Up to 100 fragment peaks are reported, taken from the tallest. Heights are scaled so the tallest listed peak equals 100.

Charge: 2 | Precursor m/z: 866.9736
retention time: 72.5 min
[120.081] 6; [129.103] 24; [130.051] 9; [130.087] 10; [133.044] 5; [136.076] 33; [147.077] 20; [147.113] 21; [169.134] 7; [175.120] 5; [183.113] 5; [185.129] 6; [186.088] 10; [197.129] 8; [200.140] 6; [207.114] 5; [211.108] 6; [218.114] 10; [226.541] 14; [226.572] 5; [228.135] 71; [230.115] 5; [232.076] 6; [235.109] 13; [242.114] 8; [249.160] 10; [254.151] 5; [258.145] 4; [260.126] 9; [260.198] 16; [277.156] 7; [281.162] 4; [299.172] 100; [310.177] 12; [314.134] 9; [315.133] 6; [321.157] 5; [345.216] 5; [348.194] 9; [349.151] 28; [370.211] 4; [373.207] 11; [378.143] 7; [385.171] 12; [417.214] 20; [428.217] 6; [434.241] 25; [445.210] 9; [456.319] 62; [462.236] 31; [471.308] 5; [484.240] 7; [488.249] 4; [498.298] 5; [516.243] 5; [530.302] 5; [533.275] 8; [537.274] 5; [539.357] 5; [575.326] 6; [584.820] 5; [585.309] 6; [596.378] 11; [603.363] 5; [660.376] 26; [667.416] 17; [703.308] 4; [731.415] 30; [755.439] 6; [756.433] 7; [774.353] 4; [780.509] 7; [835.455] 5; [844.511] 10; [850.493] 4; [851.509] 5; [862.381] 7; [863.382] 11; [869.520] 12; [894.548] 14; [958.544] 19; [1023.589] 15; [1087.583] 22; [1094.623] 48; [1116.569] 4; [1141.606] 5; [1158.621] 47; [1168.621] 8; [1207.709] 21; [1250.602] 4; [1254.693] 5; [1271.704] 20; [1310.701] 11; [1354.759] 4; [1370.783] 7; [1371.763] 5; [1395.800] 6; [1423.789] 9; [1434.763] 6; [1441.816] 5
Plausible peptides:
1. INAYIAENLAGM(+15.99)PVIK, good, 90%
Modifications: oxidation on M12
Elemental formula: C78H129N19O23S
Precursor error: +5.6 ppm
Intensity explained: 67%
Source protein: ABC-type multidrug transport system, ATPase and permease component (Ferpe_1153, H9UCL0)
Taxon: Fervidobacterium pennivorans
Observed mass: 1731.933 Da
Stretches of unproven order: I1-N2, N8-L9, G11-M12, P13-V14
Identified fragments: 147.113 -> y1, 260.198 -> y2, 456.319 -> y4, 660.376 -> y6, 731.415 -> y7, 958.544 -> y9, 1087.583 -> y10, 1158.621 -> y11, 1271.704 -> y12, 1434.763 -> y13, 228.135 -> b2, 299.172 -> b3, 462.236 -> b4, 575.326 -> b5, 129.103 -> y1-H2O, 130.087 -> y1-NH3, 539.357 -> y5-CH4SO, 596.378 -> y6-CH4SO, 667.416 -> y7-CH4SO, 894.548 -> y9-CH4SO, 1023.589 -> y10-CH4SO, 1094.623 -> y11-CH4SO, 1207.709 -> y12-CH4SO, 1441.816 -> y14-CH4SO, 211.108 -> b2-NH3, 281.162 -> b3-H2O, 445.210 -> b4-NH3, 200.140 -> a2, 434.241 -> a4, 169.134 -> PV-CO internal, 185.129 -> IA internal, 186.088 -> NA internal, 197.129 -> PV internal, 207.114 -> AY-CO internal, 235.109 -> AY internal, 249.160 -> YI-CO internal, 277.156 -> YI internal, 315.133 -> AEN internal, 348.194 -> AYI internal, 349.151 -> NAY internal, 428.217 -> IAEN internal, 136.076 -> imm(Y)

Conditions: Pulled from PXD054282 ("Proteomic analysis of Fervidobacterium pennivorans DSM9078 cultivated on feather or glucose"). organism=Fervidobacterium pennivorans DSM 9078. Experimental condition: strain: DSM 9078; genome: CP003260. Digested with trypsin. MS/MS acquired on Orbitrap Exploris 480.